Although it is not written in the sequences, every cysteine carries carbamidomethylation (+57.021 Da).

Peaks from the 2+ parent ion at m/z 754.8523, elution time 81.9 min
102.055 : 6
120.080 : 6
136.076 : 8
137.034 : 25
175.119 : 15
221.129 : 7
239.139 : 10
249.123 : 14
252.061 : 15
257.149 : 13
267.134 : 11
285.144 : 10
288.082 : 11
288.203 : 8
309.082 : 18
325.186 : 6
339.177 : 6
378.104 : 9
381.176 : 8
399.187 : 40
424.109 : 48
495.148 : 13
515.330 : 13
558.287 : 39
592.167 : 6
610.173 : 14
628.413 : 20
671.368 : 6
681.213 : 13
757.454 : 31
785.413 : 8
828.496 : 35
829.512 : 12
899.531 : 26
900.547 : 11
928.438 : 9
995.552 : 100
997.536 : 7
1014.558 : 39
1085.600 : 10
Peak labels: y1+ +R 175.119 | y2+ +L 288.203 | y4+ +NL 515.330 | y5+ +L 628.413 | y6+ +E 757.454 | y7+ +A 828.496 | y8+ +A 899.531 | y9+ +D 1014.558 | y10+ +A 1085.600 | b3+ +GGD(+21.98) 252.061 | b4+ +G 309.082 | b5+ +D 424.109 | b6+ +A 495.148 | b7+ +D 610.173 | b8+ +A 681.213 | y9-NH3+ 997.536 | b7-H2O+ 592.167 | Imm-E 102.055
Possible sequences:
#1 GGDGDADAAELNLLR, carrying a sodium ion in place of a proton (+21.982 Da) at an undetermined site	probable
Observed mass: 1507.690 Da

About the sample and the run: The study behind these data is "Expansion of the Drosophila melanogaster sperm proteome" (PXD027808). Biological source: Drosophila melanogaster. Conditions of this sample: strain: w1118; material: sperm from seminal vesicles; time: 7 days old; medium: cornmeal medium. The protease used was trypsin. MS/MS acquired on Q Exactive.